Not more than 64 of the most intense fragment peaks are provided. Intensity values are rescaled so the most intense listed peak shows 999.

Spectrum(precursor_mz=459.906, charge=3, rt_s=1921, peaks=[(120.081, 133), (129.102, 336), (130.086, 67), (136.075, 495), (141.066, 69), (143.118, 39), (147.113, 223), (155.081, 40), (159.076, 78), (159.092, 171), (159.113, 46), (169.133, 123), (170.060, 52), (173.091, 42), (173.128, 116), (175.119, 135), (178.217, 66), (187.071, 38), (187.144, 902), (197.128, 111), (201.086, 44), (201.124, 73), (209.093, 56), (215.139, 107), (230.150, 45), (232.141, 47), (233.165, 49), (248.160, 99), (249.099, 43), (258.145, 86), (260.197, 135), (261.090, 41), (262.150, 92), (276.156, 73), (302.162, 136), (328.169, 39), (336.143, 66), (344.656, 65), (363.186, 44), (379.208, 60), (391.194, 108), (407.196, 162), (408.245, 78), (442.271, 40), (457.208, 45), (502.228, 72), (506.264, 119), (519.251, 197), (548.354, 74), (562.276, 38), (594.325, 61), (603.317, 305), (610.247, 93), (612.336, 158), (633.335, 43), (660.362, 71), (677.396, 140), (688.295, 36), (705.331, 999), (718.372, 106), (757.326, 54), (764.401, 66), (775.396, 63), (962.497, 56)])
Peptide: GETKPVYPVMEK 99%
PTMs: none
Chemical formula: C62H100N14O19S
Calculated mass: 1376.7010 Da
Backbone bonds with an ion: 8 of 11
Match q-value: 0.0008
Source protein: Sodium- and chloride-dependent GABA transporter 2 (SLC6A13, Q9NSD5)
Species: Homo sapiens
Neutral mass: 1376.696 Da
Order taken from the database: G1-E2, T3-K4, P5-V6
Ions assigned: 129.10 [y1-H2O]; 130.09 [y1-NH3]; 136.08 [imm Y]; 147.11 [y1]; 159.08 [a2]; 187.07 [b2]; 258.15 [y2-H2O]; 276.16 [y2]; 302.16 [y5²⁺]; 328.17 [int PVM]; 407.20 [y3]; 457.21 [int PVME]; 506.26 [y4]; 594.33 [b6-H2O]; 603.32 [y5]; 612.34 [b6]; 775.40 [b7]; 962.50 [y8]

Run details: Sample species: Homo sapiens. Experimental condition: material: retinal pigment epithelium, organelle-enriched fraction; clinical group: early AMD (Minnesota Grading System stage 2). Digestion enzyme: trypsin. MS used: Orbitrap Fusion Lumos.